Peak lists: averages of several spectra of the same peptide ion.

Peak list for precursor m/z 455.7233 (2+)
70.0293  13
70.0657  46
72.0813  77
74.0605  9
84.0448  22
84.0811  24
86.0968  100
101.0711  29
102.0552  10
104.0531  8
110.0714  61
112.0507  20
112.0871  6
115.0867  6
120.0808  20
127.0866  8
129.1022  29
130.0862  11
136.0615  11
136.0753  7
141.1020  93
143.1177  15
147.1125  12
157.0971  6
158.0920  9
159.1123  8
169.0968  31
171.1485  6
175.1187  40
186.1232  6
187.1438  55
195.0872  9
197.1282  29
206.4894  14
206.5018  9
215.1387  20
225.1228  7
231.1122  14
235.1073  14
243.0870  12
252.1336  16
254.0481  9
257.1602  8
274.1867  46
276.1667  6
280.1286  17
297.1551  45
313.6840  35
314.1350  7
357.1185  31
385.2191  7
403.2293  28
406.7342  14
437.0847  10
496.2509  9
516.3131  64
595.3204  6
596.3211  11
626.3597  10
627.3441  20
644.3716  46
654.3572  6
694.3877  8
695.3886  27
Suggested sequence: S(ph)VQIEVR, probability 99%
Monoisotopic mass: 909.4321 Da | Bonds covered: 5 of 6 | Protein: Translation initiation factor IF-2 (infB, P0A705) | Protein positions: 80-86 | Protein's organism: Escherichia coli | Residues whose order the peaks leave open: S1-V2
Interpreted peaks: 72.0813 immonium V, 84.0448 immonium E-H2O, 86.0968 immonium L/I, 101.0711 immonium Q, 102.0552 immonium E, 112.0871 immonium R-NH3, 158.0920 y1-NH3+, 169.0968 b2-H3PO4+, 175.1187 y1+, 257.1602 y2-NH3+, 274.1867 y2+, 297.1551 b3-H3PO4+, 313.6840 y5-H2O++, 385.2191 y3-H2O+, 403.2293 y3+, 406.7342 prec-H3PO4++, 516.3131 y4+, 626.3597 y5-H2O+, 627.3441 y5-NH3+, 644.3716 y5+

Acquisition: The analysed material came from Escherichia coli. The fragments were produced by HCD.